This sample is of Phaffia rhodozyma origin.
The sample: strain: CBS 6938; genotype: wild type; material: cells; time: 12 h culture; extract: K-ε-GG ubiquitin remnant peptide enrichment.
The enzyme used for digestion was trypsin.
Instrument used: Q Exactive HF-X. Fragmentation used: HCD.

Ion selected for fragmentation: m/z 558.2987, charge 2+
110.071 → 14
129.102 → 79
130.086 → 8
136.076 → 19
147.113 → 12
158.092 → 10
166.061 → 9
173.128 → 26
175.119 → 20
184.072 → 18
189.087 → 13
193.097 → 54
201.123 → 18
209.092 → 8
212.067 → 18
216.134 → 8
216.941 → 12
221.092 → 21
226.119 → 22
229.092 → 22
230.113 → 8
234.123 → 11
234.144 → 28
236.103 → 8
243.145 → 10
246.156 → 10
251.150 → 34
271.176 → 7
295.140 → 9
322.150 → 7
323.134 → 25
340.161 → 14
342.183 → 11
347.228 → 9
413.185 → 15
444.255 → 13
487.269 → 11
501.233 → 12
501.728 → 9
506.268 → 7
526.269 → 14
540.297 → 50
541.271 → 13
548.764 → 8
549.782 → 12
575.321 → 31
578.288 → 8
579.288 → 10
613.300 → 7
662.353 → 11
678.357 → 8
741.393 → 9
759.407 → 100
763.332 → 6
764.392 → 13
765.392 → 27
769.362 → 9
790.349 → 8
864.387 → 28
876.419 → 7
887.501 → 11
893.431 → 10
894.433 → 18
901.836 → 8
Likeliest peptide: NNKPSPMISK
Confidence in the match: very strong
Protein's organism: Phaffia rhodozyma
Peak annotations: {"y1-H2O": 129.102, "y1-NH3": 130.086, "y1": 147.113, "b2-NH3": 212.067, "y2-H2O": 216.134, "b2": 229.092, "y2": 234.144, "b3-NH3": 340.161, "int(PMI)": 342.183, "y3": 347.228, "int(PSPM)": 413.185, "y8(2+)": 444.255, "int(PSPMI)": 526.269, "b5": 541.271, "parent-NH3(2+)": 549.782, "y5": 575.321, "int(PSPMIS)": 613.300, "y6": 662.353, "y7-H2O": 741.393, "y7": 759.407, "b7": 769.362, "y8": 887.501}